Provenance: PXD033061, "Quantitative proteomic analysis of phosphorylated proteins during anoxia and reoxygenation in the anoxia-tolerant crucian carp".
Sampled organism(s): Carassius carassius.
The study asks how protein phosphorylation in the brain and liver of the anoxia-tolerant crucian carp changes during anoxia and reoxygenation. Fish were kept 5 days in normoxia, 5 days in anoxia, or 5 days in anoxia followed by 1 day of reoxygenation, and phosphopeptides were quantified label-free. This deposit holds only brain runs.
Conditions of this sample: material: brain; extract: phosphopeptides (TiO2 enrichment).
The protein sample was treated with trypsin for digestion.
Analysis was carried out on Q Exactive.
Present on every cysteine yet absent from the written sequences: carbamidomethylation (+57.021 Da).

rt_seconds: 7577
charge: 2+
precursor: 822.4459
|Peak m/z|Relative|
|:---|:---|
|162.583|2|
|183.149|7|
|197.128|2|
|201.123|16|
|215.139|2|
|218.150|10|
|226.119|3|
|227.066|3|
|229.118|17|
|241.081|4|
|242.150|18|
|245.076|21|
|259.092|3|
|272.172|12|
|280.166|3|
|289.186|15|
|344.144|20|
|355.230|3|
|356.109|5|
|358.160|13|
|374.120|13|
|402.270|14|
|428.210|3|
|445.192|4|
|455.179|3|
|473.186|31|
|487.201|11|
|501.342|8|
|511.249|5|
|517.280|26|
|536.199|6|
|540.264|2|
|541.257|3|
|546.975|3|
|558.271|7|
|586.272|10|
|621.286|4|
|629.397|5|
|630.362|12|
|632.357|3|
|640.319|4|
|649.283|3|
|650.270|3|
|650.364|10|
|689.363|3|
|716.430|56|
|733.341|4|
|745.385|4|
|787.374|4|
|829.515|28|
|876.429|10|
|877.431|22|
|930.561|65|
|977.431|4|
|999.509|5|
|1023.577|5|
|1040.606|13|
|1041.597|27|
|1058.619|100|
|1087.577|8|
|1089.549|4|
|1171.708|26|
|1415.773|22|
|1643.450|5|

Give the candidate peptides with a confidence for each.
VEDEIQTLSQVLAAK, confident, 99%

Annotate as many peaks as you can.
- TL-18 internal, 197.128
- a(2), 201.123
- TL internal, 215.139
- y(2), 218.150
- ED-18 internal, 227.066
- b(2), 229.118
- IQ internal, 242.150
- ED internal, 245.076
- y(3), 289.186
- b(3), 344.144
- EDE-18 internal, 356.109
- DEI internal, 358.160
- EDE internal, 374.120
- y(4), 402.270
- a(4), 445.192
- b(4)-18, 455.179
- b(4), 473.186
- EDEI internal, 487.201
- y(5), 501.342
- b(5), 586.272
- y(6), 629.397
- y(7), 716.430
- y(8), 829.515
- y(9), 930.561
- y(10)-18, 1040.606
- y(10)-17, 1041.597
- y(10), 1058.619
- y(11), 1171.708
- y(13), 1415.773

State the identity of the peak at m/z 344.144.
The signal at m/z 344.144 corresponds to b(3), namely the first 3 residues (VED), charge 1+.

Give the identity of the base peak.
That peak, m/z 1058.619, is y(10): the last 10 residues (QTLSQVLAAK), charge 1+.